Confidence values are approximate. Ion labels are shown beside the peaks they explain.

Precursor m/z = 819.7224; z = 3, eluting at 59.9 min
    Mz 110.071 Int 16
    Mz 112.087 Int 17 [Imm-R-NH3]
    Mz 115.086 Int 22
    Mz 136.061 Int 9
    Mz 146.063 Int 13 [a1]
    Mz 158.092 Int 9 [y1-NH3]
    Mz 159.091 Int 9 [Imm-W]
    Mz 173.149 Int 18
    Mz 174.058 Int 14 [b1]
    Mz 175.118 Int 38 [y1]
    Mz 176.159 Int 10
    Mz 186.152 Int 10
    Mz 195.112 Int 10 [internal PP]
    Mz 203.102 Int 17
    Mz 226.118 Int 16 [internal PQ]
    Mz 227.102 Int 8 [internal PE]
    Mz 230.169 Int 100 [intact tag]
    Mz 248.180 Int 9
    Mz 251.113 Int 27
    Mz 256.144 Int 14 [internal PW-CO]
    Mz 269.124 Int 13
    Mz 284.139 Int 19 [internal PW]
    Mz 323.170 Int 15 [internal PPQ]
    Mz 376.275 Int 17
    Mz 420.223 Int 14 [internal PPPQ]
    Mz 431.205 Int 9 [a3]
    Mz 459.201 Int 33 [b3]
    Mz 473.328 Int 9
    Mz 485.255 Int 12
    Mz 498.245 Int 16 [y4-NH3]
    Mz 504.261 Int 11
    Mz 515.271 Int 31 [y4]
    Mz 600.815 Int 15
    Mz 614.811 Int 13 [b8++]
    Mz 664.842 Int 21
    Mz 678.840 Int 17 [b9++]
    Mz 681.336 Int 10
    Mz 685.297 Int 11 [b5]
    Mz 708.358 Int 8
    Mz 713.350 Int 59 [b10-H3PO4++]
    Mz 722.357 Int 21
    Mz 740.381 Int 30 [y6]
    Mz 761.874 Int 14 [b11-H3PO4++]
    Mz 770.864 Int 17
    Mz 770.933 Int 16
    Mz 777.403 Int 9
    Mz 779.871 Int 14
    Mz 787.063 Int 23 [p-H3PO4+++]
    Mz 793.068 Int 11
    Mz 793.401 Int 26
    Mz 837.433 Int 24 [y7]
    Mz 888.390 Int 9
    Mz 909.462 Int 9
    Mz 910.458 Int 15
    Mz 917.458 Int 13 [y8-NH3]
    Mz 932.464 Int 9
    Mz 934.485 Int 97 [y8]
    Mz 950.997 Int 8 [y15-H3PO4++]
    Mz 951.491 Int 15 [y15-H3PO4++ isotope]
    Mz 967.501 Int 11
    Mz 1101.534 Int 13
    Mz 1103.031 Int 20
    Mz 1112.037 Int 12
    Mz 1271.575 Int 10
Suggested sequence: [Acetyl]-MERPEEGK[TMT6plex]QS[Phospho]PPPQPWGR [very strong]
Precursor mass error: -2.3 ppm; Intensity explained: 60%; Backbone bonds with an ion: 10 of 17; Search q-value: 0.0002; Protein match: E3 ubiquitin-protein ligase CHFR (CHFR, Q96EP1); Protein positions: 1-18; Species: Homo sapiens; Precursor neutral mass: 2456.145 Da

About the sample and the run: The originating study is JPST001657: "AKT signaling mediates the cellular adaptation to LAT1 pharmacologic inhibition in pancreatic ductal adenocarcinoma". organism=Homo sapiens. Enzyme used for proteolysis: trypsin. The peptides were measured on Q Exactive.